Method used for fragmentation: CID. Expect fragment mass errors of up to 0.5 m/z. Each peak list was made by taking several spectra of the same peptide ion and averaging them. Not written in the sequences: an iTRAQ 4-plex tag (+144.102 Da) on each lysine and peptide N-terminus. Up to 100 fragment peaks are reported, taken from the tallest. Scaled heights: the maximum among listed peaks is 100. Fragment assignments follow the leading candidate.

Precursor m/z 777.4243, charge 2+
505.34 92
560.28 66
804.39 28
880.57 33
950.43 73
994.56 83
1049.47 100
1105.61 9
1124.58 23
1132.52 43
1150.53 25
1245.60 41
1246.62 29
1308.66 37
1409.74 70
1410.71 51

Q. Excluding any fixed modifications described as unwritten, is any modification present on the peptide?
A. None to report.

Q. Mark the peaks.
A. 505.34 [y(3)], 880.57 [y(6)], 994.56 [y(7)], 1308.66 [y(10)], 560.28 [b(4)], 950.43 [b(7)], 1049.47 [b(8)], 1150.53 [b(9)], 1105.61 [y(8)-H2O], 1132.52 [b(9)-H2O], 1245.60 [b(10)-H2O]

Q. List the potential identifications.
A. {"TNAENEFVTIK": "99%"}

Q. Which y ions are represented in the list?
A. y3, y6, y7 and y10.